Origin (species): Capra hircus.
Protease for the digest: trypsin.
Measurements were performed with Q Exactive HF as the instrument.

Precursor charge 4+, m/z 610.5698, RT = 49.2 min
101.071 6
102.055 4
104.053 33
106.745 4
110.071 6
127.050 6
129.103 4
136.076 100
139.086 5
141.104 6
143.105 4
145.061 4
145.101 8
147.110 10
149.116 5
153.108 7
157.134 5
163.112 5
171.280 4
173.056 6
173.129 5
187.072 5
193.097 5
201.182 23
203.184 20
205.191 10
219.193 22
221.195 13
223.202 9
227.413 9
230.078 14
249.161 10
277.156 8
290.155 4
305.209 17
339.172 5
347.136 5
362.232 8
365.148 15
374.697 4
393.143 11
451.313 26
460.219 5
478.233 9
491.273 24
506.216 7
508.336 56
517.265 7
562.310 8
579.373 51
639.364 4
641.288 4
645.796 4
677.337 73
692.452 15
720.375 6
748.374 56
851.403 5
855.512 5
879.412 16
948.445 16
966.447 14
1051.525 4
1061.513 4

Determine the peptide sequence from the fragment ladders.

The precursor ion at m/z 610.5698 carries charge 4+, so its neutral mass is 2438.250 Da.

y series, reading in from the C-terminus, initial value water plus a proton (19.018):
y1 451.313: +432.295 = K(+304.21)
y2 508.336: +57.023 = G
y3 579.373: +71.037 = A
y4 692.452: +113.079 = L/I
y5 855.512: +163.060 = Y
Taking the last y ion from MH+ leaves 1583.75 = an unread stretch

b ladder, read from the N-terminal end, beginning with a proton (1.007):
b1 362.232: +361.225 = G with the terminal +304.21
b2 491.273: +129.041 = E
b3 562.310: +71.037 = A
b4 677.337: +115.027 = D
b5 748.374: +71.037 = A
b6 879.412: +131.038 = M
b7 966.447: +87.035 = S

From b 966.447, y 855.512 and the neutral mass: 618.31 = an unread stretch

Result: (+304.21)-GEADAMS{618.31}YLAGK(+304.21), incomplete where a mass is shown. Each L may be isoleucine.

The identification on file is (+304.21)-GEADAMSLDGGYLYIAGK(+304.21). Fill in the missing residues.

- LDGGYL: calculated 618.301, observed 618.31
Calculated mass 2438.261 Da; observed 2438.250 Da.

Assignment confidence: very high
Ions assigned:
102.055 → immonium E
104.053 → immonium M
136.076 → immonium Y
145.061 → DG-CO internal
173.056 → DG internal
187.072 → AD internal
230.078 → DGG internal
305.209 → cleaved tag
362.232 → b1+
451.313 → y1+
491.273 → b2+
508.336 → y2+
562.310 → b3+
579.373 → y3+
677.337 → b4+
692.452 → y4+
720.375 → a5+
748.374 → b5+
855.512 → y5+
879.412 → b6+
966.447 → b7+
1061.513 → b8-H2O+